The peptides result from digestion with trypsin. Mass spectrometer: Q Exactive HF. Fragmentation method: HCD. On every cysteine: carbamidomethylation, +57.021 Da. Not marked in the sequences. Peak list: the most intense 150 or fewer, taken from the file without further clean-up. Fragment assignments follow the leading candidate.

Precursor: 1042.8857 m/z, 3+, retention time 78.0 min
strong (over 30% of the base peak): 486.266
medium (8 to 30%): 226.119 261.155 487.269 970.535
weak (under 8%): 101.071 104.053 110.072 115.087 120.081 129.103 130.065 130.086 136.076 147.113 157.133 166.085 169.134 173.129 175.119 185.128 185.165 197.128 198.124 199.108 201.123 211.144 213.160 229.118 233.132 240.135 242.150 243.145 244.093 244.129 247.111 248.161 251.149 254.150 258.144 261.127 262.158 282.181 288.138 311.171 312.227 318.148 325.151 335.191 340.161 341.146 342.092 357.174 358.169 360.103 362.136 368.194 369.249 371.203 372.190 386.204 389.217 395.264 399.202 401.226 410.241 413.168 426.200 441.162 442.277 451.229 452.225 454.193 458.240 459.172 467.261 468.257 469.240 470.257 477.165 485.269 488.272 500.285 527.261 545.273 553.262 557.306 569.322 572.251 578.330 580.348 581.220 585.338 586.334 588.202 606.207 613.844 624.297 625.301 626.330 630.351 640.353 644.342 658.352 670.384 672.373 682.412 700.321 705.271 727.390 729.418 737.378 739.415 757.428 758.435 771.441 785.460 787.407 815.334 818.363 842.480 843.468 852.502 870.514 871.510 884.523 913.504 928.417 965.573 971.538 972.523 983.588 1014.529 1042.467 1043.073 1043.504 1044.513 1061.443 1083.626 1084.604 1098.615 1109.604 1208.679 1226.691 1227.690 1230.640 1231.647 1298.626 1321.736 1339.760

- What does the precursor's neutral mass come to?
  With 1.00728 as the proton mass, (m/z − 1.00728) × 3 = 3125.635 Da.

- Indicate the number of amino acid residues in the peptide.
  31 amino acid residues.

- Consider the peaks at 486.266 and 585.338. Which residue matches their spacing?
  They sit 99.072 apart, and that matches valine (V) (residue mass 99.068).

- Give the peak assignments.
  y1 = 147.113; y2 = 261.155; y3 = 389.217; y4 = 486.266; y5 = 585.338; y7 = 785.460; y8 = 842.480; y9 = 913.504; y10 = 970.535; y11 = 1083.626; y12 = 1230.640; b2 = 213.160; b3 = 312.227; b4 = 369.249; b5 = 500.285; b6 = 557.306; b7 = 644.342; b8 = 757.428; b9 = 870.514; b10 = 983.588; b11 = 1098.615; b13 = 1226.691; b14 = 1339.760; y1-H2O = 129.103; y1-NH3 = 130.086; y2-H2O = 243.145; y2-NH3 = 244.129; y3-H2O = 371.203; y3-NH3 = 372.190; y4-H2O = 468.257; y4-NH3 = 469.240; b7-H2O = 626.330; b8-H2O = 739.415; b9-H2O = 852.502; b10-H2O = 965.573; b13-H2O = 1208.679; b14-H2O = 1321.736; a2 = 185.165; int(AI-CO) = 157.133; int(VP-CO) = 169.134; int(SI-CO) = 173.129; int(AI) = 185.128; int(VP) = 197.128; int(PQ-CO) = 198.124; int(SI) = 201.123; int(PQ) = 226.119; int(LD) = 229.118; int(M(+15.99)I-CO) = 233.132; int(GSI-H2O) = 240.135; int(GAI) = 242.150; int(DGA) = 244.093; int(VM(+15.99)) = 247.111; int(GSI) = 258.144; int(M(+15.99)I) = 261.127; int(VGM) = 288.138; int(M(+15.99)IG) = 318.148; int(PQN) = 340.161; int(EDD-H2O) = 342.092; int(LDGA) = 357.174; int(EDD) = 360.103; int(DVM(+15.99)) = 362.136; int(VEDD) = 459.172; int(DDVM(+15.99)) = 477.165; imm. Q = 101.071; imm. M = 104.053; y2 M+1 = 262.158; y4 M+1 = 487.269; y4 M+2 = 488.272; b8 M+1 = 758.435; b9 M+1 = 871.510; y10 M+1 = 971.538; b13 M+1 = 1227.690; y12 M+1 = 1231.647

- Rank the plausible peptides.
  * VLVGMGSILLDGAIVEDDVM(+15.99)IGAGSLVPQNK [secure]

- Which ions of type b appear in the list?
  b2, b3, b4, b5, b6, b7, b8, b9, b10, b11, b13 and b14.

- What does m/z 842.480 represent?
  Peak m/z 842.480 -> y8: the last 8 residues (GSLVPQNK), charge 1+.

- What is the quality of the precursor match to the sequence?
  The theoretical value, m/z 1042.8857, yields a relative error of 0.0 ppm.

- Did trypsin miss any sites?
  Missed cleavages: none.